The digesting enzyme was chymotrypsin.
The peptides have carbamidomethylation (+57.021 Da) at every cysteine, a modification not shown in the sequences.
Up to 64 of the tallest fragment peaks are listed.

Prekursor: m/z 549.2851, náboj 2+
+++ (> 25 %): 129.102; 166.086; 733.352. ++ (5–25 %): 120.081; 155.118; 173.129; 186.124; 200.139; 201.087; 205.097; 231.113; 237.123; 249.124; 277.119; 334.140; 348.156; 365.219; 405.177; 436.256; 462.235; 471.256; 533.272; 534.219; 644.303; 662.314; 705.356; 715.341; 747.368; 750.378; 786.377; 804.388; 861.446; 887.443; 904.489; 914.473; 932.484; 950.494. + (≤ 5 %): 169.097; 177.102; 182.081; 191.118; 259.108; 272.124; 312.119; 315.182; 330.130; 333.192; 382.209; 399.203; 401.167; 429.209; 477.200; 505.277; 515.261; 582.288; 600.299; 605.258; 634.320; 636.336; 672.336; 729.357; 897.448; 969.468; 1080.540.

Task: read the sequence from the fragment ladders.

The neutral mass calculated from the precursor m/z 549.2851 and charge 2+ is 1096.556 Da.

y ladder, read from the C-terminal end, beginning with water plus a proton (19.018):
y1 166.086: +147.068 = F
y2 237.123: +71.037 = A
y3 365.219: +128.096 = K
y4 436.256: +71.037 = A
y6 636.336: +200.080 = a gap (could be A + E, in either order)
y 969.468: +333.132 = a gap (could be F + W, or M(+15.99) + W, in either order)
MH+ - last y ion: 128.09 = K

b series (read from the N-terminus; start 1.007, a proton):
b2 186.124: +185.117 = a gap (could be G + K, in either order)
b3 333.192: +147.068 = F
b4 462.235: +129.043 = E
b5 533.272: +71.037 = A
b6 662.314: +129.042 = E
b7 733.352: +71.038 = A
b8 861.446: +128.094 = K
b9 932.484: +71.038 = A
Final b -> MH+ less water: 147.07 = F

From b 186.124, y 969.468 and the neutral mass: 57.02 = G

KGFEAEAKAF is the matched peptide, and its calculated mass is 1096.555 Da.

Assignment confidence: 0.99
Fragment assignments:
733.352: b7
166.086: y1
120.081: F immonium
237.123: y2
200.139: AK internal
662.314: b6
932.484: b9
914.473: b9-H2O
861.446: b8
533.272: b5
365.219: y3
249.124: FE-CO internal
715.341: b7-H2O
277.119: FE internal
705.356: a7
405.177: GFEA internal
462.235: b4
205.097: GF internal
334.140: GFE internal
904.489: a9
436.256: y4
747.368: y7-H2O
201.087: EA internal
644.303: b6-H2O
186.124: b2
348.156: FEA internal
169.097: b2-NH3
505.277: a5
636.336: y6
333.192: b3
515.261: b5-H2O
330.130: EAE internal
969.468: y9
634.320: a6
177.102: GF-CO internal
477.200: FEAE internal
315.182: b3-H2O
312.119: EAE-H2O internal
272.124: AEA internal
401.167: EAEA internal
259.108: FE-H2O internal